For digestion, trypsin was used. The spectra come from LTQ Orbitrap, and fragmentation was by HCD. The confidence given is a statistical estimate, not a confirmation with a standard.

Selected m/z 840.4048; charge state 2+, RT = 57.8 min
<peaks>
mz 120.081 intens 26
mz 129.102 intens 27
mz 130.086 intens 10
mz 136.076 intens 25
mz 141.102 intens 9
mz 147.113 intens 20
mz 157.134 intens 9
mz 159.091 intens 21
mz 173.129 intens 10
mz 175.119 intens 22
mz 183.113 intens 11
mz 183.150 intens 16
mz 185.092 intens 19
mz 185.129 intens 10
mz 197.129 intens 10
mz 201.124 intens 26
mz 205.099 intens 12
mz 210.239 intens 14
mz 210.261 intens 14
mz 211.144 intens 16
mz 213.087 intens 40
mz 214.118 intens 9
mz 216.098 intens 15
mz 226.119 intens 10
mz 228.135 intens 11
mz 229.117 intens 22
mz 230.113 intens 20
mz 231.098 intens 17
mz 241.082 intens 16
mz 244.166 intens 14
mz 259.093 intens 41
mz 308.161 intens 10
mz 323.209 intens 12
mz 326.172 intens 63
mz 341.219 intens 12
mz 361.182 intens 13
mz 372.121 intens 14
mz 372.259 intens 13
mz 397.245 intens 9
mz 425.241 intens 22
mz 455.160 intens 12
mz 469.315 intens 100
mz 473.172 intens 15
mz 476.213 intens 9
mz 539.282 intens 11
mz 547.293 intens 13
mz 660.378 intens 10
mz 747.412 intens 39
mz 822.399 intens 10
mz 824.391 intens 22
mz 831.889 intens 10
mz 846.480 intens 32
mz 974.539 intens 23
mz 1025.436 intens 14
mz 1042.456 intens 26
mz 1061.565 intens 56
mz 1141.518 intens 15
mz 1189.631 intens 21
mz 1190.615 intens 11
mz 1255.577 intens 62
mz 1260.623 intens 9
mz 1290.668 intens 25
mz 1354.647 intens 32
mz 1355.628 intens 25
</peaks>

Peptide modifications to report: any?
Yes, it is modified: dioxidation on W7.

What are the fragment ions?
136.076 is imm Y | 159.091 is imm W | 175.119 is y(1)+ | 185.092 is a(2)+ | 213.087 is b(2)+ | 308.161 is b(3)-H2O+ | 326.172 is b(3)+ | 361.182 is y(3)+ | 397.245 is a(4)+ | 425.241 is b(4)+ | 539.282 is b(5)+ | 824.391 is y(7)+ | 831.889 is prec-NH3++ | 1025.436 is y(8)-NH3+ | 1042.456 is y(8)+ | 1141.518 is y(9)+ | 1255.577 is y(10)+ | 1354.647 is y(11)+

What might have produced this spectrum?
DPIVNVW[+31.9898]YSVNGER
Assignment confidence: fairly confident